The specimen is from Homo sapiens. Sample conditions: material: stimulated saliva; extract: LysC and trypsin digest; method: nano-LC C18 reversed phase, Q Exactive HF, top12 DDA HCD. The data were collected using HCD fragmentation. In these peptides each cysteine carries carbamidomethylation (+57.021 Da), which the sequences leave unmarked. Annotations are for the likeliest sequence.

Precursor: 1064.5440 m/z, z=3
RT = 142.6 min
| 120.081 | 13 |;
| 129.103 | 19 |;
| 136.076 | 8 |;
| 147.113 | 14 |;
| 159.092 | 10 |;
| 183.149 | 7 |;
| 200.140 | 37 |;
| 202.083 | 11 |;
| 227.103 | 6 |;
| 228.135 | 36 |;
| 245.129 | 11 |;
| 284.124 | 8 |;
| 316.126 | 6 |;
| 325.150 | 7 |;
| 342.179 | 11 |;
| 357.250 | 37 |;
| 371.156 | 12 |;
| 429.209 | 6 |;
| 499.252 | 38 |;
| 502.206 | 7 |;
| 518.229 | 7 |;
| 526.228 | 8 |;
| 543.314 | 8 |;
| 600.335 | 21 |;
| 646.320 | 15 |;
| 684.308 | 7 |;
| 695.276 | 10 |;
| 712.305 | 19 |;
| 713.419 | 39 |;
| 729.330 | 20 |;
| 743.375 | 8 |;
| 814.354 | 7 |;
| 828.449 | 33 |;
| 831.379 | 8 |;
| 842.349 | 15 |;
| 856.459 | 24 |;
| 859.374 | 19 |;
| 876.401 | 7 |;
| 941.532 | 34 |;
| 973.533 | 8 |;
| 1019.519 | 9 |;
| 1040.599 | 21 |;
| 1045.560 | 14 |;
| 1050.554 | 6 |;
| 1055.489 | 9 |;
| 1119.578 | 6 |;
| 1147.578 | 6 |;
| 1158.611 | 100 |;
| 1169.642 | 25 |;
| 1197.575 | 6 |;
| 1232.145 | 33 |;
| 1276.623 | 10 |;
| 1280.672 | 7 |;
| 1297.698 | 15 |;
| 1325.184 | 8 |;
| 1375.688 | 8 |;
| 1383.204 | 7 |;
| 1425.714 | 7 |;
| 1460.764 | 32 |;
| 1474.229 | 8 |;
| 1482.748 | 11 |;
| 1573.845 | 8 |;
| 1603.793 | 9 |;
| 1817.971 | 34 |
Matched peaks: 147.113 y1, 357.250 y3, 543.314 y5, 600.335 y6, 713.419 y7, 828.449 y8, 941.532 y9, 1040.599 y10, 1169.642 y11, 1297.698 y12, 1460.764 y13, 1573.845 y14, 1817.971 y16, 973.533 y17^2+, 1045.560 y19^2+, 1158.611 y21^2+, 1232.145 y22^2+, 1325.184 y23^2+, 1425.714 y25^2+, 1482.748 y26^2+, 228.135 b2, 342.179 b3, 429.209 b4, 729.330 b6, 876.401 b7, 129.103 y1-H2O, 1280.672 y12-NH3, 1474.229 y26-NH3^2+, 325.150 b3-NH3, 526.228 b5-NH3, 712.305 b6-NH3, 859.374 b7-NH3, 200.140 a2, 202.083 internal NS, 227.103 internal PE, 245.129 internal FP, 284.124 internal PEG, 316.126 internal NSN, 371.156 internal PEGS, 499.252 internal PEGSK, 502.206 internal NSNW, 120.081 imm F, 136.076 imm Y, 159.092 imm W
Suggested sequence: NLNSNWFPEGSKPFIYQEVIDLGGEPIK (very strong)
Molecular formula: C148H219N35O44
Theoretical neutral mass: 3190.5975 Da
Precursor error: +4.0 ppm
Cleavages seen: 21 of 27
Measured neutral mass: 3190.610 Da